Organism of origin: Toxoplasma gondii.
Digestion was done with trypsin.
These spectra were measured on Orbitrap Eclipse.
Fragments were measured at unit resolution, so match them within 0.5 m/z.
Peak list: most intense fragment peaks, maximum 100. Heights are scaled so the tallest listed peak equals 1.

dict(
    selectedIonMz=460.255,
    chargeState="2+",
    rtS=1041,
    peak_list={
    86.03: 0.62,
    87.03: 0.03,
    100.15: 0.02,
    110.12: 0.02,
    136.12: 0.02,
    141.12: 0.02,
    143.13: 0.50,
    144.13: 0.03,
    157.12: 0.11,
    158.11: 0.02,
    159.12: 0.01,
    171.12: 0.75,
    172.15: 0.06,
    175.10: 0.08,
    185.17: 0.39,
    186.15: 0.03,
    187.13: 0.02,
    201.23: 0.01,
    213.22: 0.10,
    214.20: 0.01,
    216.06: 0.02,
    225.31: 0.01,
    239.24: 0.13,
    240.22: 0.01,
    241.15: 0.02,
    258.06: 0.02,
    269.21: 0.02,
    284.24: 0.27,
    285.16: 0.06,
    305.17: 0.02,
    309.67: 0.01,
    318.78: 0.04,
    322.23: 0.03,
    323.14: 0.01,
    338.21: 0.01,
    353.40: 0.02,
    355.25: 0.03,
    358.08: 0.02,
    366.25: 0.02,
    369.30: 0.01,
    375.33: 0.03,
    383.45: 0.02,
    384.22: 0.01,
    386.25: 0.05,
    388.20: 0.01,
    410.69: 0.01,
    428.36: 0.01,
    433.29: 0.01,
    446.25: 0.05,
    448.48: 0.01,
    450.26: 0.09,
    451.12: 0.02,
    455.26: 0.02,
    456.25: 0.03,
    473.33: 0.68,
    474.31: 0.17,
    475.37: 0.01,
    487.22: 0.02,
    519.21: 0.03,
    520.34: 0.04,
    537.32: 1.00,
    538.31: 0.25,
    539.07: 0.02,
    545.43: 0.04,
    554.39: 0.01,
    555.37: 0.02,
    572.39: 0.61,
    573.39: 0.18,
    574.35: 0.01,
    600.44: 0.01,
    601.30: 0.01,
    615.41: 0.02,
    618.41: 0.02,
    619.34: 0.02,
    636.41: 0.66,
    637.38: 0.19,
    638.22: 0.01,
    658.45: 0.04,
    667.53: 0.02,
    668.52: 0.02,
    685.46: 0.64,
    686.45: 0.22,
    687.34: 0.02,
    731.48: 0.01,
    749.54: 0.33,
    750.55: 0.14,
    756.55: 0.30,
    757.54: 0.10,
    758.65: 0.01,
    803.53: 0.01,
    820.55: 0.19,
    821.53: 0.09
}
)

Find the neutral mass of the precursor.
918.495 Da, the result of (m/z minus 1.00728) times 2.

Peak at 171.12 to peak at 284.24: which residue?
Peak-to-peak difference 113.12; matches leucine or isoleucine (L/I), residue mass 113.08.

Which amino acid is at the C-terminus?
The residue is arginine (R).

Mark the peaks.
y1 +R = 175.10 | y2 +M(+15.99) = 322.23 | y3 +Q = 450.26 | y4 +S = 537.32 | y5 +V = 636.41 | y5^2 = 318.78 | y6 +L = 749.54 | y6^2 = 375.33 | y7 +A = 820.55 | b2 +VA = 171.12 | b3 +L = 284.24 | y1-H2O = 157.12 | y4-H2O = 519.21 | y4-NH3 = 520.34 | y5-H2O = 618.41 | y5-NH3 = 619.34 | a2 = 143.13 | Imm-L/I = 86.03 | y3 13C = 451.12 | y4 13C = 538.31 | y5 13C = 637.38 | y6 13C = 750.55 | y7 13C = 821.53

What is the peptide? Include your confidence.
VALVSQM(+15.99)R
Confidence: 0.99

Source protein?
Uncharacterized protein (TGME49_231410, A0A125YYF7), residues 351 to 358.

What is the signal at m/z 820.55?
The identity of the m/z 820.55 peak is y7: the last 7 residues (ALVSQMR), charge 1+.

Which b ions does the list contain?
b2 and b3.